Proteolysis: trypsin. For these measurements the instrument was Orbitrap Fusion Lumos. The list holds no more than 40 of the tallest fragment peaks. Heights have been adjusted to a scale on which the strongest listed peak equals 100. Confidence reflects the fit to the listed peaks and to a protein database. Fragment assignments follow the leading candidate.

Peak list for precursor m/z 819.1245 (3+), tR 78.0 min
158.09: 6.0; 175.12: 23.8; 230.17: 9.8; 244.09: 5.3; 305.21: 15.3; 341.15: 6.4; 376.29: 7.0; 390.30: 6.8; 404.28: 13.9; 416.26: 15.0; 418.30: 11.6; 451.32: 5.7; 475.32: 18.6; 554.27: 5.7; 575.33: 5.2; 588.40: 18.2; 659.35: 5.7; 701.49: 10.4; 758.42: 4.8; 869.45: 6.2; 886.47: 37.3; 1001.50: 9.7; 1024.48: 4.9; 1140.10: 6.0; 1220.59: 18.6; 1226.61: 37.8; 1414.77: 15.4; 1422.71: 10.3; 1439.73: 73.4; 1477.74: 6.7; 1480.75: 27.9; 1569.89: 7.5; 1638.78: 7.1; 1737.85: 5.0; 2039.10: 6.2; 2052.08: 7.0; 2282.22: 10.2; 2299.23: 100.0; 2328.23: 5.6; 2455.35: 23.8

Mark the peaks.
{"y1": 175.12, "y4": 416.26, "y6": 659.35, "y7": 758.42, "y8": 886.47, "y9": 1001.50, "y11": 1226.61, "y13": 1439.73, "y19": 2052.08, "b1": 404.28, "b2": 475.32, "b3": 588.40, "b4": 701.49, "b12": 1569.89, "y1-NH3": 158.09, "y8-NH3": 869.45, "y13-NH3": 1422.71, "y15-NH3": 1638.78, "y16-NH3": 1737.85, "a1": 376.29, "p": 2455.35, "internal QD": 244.09, "internal PQD": 341.15, "intact tag": 305.21}

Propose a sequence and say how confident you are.
[TMTpro]-VAIIVTDGRPQDQVNEVAAR - 0.99